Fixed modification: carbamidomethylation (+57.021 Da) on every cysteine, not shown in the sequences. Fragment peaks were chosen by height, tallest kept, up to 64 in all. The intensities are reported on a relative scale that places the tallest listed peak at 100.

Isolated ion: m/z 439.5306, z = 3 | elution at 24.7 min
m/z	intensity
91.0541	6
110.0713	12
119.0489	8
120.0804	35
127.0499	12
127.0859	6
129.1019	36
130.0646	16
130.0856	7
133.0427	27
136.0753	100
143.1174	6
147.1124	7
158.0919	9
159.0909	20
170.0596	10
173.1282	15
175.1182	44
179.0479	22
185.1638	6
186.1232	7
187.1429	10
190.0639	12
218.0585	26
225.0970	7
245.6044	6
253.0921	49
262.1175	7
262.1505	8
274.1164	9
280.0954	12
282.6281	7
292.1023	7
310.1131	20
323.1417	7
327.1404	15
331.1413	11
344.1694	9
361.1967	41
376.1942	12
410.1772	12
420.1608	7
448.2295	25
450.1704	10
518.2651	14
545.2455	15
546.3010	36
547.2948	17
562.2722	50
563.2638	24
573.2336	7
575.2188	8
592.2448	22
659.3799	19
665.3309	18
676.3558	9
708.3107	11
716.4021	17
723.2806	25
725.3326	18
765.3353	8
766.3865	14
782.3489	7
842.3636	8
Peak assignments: 175.1182: y1+, 361.1967: y2+, 448.2295: y3+, 562.2722: y4+, 725.3326: y5+, 782.3489: y6+, 253.0921: b2+, 127.0499: b2++, 310.1131: b3+, 592.2448: b6+, 158.0919: y1-NH3+, 344.1694: y2-NH3+, 545.2455: y4-NH3+, 708.3107: y5-NH3+, 765.3353: y6-NH3+, 292.1023: b3-H2O+, 420.1608: b4-H2O+, 575.2188: b6-NH3+, 225.0970: a2+, 274.1164: int(SW), 110.0713: imm(H), 136.0753: imm(Y), 159.0909: imm(W)
What it could be:
  DHGQPGYNSWR [very high]
Modifications: none; Formula: C57H77N19O18; Theoretical neutral mass: 1315.5694 Da; Intensity explained: 47%; Backbone bonds with an ion: 8 of 10; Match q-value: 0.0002; Organism: Homo sapiens; Precursor neutral mass: 1315.570 Da

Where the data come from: Sample: Homo sapiens. Conditions of this sample: material: saliva. Protease: trypsin. Acquisition details: instrument Q Exactive, fragmentation HCD.